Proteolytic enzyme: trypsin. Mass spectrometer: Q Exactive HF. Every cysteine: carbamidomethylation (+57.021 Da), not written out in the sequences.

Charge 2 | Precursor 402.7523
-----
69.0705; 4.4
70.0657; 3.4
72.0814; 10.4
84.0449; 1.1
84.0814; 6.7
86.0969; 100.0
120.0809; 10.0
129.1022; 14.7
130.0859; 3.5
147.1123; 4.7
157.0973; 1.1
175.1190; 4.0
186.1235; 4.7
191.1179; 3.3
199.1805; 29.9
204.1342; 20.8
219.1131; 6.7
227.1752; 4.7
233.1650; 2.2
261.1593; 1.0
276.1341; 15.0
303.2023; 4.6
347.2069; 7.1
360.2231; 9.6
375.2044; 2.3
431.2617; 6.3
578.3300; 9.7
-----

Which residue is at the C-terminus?
That is lysine (K).

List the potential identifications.
  IIFAGVGK [confident, 99%]

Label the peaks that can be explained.
m/z 86.0969: L/I immonium
m/z 199.1805: a2
m/z 204.1342: y2
m/z 276.1341: int FAG
m/z 129.1022: y1-H2O
m/z 72.0814: V immonium
m/z 120.0809: F immonium
m/z 578.3300: y6
m/z 360.2231: y4
m/z 84.0814: K-NH3 immonium
m/z 219.1131: int FA
m/z 431.2617: y5
m/z 186.1235: y2-H2O
m/z 227.1752: b2
m/z 147.1123: y1
m/z 303.2023: y3
m/z 130.0859: y1-NH3
m/z 191.1179: int FA-CO
m/z 375.2044: int FAGV
m/z 233.1650: int IF-CO
m/z 157.0973: int GV
m/z 261.1593: int IF

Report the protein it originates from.
Diaminopimelate decarboxylase (lysA, A0A1I7MTI9, Hyphomicrobium facile), residues 99 to 106; number of other genes with the same peptide: 1.

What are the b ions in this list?
b2.

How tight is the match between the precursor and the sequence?
Theory gives m/z 402.7525; the error is then -0.6 ppm.